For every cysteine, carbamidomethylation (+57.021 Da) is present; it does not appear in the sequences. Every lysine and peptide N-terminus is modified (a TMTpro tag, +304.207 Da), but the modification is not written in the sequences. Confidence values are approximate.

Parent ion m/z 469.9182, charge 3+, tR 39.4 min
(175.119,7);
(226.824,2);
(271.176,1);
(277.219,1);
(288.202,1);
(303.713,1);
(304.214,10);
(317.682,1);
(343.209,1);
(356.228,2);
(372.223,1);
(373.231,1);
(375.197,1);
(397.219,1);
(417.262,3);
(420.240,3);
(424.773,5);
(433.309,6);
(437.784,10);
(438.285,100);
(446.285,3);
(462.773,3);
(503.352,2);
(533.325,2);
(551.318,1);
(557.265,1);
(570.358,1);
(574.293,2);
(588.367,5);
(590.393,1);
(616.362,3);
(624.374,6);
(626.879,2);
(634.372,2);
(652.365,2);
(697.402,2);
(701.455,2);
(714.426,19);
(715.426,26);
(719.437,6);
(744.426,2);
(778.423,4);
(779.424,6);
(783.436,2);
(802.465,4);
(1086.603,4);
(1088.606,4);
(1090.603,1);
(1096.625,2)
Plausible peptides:
1. DLTAEQAAER - 0.90
Theoretical neutral mass: 1406.7326 Da
Precursor mass error: +0.1 ppm
Bond coverage: 6 of 9
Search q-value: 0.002
Measured neutral mass: 1406.733 Da
Peak labels: 175.119: y1, 420.240: b1, 616.362: b3-H2O, 634.372: b3, 533.325: b2, 574.293: y5, 557.265: y5-NH3, 375.197: y3

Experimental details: Cleavage enzyme: trypsin. What were the spectra measured on? Orbitrap Fusion Lumos.